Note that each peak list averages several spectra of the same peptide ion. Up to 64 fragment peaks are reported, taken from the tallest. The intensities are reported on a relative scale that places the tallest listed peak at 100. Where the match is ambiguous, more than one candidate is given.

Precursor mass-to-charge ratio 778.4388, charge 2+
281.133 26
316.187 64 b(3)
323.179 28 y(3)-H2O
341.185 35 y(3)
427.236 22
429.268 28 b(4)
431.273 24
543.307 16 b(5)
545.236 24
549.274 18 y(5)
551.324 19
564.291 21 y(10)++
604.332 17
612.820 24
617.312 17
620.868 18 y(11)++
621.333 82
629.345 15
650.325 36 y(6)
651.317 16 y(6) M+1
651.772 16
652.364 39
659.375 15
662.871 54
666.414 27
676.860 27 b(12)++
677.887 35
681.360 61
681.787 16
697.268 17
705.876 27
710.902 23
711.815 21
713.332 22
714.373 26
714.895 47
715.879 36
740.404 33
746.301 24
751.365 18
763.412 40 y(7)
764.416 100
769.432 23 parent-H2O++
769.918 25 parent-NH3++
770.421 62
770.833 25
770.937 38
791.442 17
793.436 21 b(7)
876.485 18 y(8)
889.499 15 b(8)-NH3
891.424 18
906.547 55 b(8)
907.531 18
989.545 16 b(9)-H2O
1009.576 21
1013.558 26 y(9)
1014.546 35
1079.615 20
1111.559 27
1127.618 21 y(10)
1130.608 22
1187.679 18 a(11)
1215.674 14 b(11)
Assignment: TTLLNHILTAHHGK
Confidence: 99%
Close rivals: none in contention
Modifications: none; Molecular formula: C69H114N22O19; Calculated monoisotopic mass: 1554.8631 Da; Share of listed intensity explained: 33%; Backbone bonds with an ion: 9 of 13

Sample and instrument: Origin (species): Zea mays. Peptide fragmentation: CID.